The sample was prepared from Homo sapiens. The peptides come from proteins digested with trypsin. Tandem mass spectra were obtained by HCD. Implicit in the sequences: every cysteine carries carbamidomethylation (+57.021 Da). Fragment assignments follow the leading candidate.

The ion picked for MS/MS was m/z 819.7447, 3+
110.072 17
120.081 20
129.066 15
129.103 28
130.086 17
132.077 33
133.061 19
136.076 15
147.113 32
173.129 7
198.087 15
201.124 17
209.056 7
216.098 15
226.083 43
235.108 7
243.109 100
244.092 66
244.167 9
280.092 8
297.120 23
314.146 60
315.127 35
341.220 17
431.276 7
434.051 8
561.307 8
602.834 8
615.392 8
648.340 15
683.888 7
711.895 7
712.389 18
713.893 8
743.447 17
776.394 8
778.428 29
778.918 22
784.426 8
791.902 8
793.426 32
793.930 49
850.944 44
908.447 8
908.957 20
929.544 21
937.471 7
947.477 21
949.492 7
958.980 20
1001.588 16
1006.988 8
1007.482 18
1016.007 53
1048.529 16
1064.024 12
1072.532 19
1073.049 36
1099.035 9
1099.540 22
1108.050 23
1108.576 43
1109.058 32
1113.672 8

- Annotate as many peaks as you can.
  147.113 = y1 +K, 431.276 = y3 +QR, 615.392 = y5 +AL, 743.447 = y6 +Q, 929.544 = y8 +SV, 1113.672 = y10 +LA, 711.895 = y13++ +GHD, 793.426 = y14++ +Y, 850.944 = y15++ +N[Deamidated], 908.447 = y16++ +D, 958.980 = y17++ +T, 1016.007 = y18++ +N, 1072.532 = y19++ +L, 1108.050 = y20++ +A, 243.109 = b2 +NQ, 314.146 = b3 +A, 129.103 = y1-H2O, 130.086 = y1-NH3, 784.426 = y14-H2O++, 1006.988 = y18-H2O++, 1007.482 = y18-NH3++, 1064.024 = y19-NH3++, 1099.035 = y20-H2O++, 1099.540 = y20-NH3++, 226.083 = b2-NH3, 297.120 = b3-NH3, 198.087 = internal NT-H2O, 216.098 = internal NT, 110.072 = Imm-H, 136.076 = Imm-Y, 793.930 = y14++ isotope

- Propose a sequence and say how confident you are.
  1) NQALNTDN[Deamidated]YGHDLASVQALQRK - 99%

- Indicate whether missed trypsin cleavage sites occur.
  Total missed: 1 (after R21).